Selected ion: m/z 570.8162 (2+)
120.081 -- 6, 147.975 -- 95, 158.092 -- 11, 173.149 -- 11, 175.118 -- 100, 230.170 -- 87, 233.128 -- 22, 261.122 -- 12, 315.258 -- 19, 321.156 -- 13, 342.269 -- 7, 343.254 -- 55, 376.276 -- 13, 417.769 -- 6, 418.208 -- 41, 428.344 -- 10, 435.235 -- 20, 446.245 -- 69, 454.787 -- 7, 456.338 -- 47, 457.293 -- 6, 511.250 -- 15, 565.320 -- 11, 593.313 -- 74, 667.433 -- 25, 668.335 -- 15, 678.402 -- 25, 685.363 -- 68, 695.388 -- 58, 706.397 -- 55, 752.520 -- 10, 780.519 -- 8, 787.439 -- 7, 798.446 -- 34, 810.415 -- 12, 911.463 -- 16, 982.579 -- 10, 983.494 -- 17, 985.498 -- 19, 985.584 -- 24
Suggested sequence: (+229.16)-TDFIPYR
Confidence: 0.98
Calculated monoisotopic mass: 1139.6178 Da
Error: +0.0 ppm
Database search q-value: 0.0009
Order taken from the database: P5-Y6
Peak identities:
- y(1), 175.118
- whole tag, 230.170
- b(3), 593.313
- b(2), 446.245
- y(5), 695.388
- b(4), 706.397
- y(3)-NH3, 418.208
- a(4), 678.402
- int(PY-CO), 233.128
- y(3), 435.235
- y(2)-NH3, 321.156
- int(PY), 261.122
- y(6), 810.415
- a(3), 565.320
- y(1)-NH3, 158.092
- F immonium, 120.081

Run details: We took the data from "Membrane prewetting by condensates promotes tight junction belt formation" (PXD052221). The sample originates from Canis lupus familiaris. Sample conditions: strain: MDCK-II. Protein digestion was performed with trypsin. Run on Orbitrap Fusion Lumos.